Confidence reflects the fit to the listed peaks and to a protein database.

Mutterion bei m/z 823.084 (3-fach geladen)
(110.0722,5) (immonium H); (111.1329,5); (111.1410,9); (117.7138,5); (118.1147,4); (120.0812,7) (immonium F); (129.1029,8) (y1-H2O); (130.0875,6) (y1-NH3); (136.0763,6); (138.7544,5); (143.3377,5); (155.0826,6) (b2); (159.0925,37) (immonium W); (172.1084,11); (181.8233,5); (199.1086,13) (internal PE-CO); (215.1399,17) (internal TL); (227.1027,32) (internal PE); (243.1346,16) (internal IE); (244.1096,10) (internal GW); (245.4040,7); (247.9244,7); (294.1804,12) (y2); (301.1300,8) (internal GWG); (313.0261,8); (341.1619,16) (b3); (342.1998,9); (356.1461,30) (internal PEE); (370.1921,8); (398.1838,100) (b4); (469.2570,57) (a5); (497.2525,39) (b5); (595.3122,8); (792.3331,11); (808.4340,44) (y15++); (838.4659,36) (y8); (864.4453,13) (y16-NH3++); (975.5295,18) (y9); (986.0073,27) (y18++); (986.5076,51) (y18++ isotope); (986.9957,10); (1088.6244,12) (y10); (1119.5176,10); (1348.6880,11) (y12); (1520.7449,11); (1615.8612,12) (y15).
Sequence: PGWGVPEEPGIEMLHGTTTLAFK [0.90]
PTMs: none
Formula: C113H171N27O33S
Theoretical neutral mass: 2466.2253 Da
Share of listed intensity explained: 81%
Bonds covered: 10 of 22
Stretches of unproven order: P1-G2, P6-E8, P9-I11, E12-M13, G16-A21, F22-K23

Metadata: The sample was obtained from Homo sapiens. Fragmentation: HCD.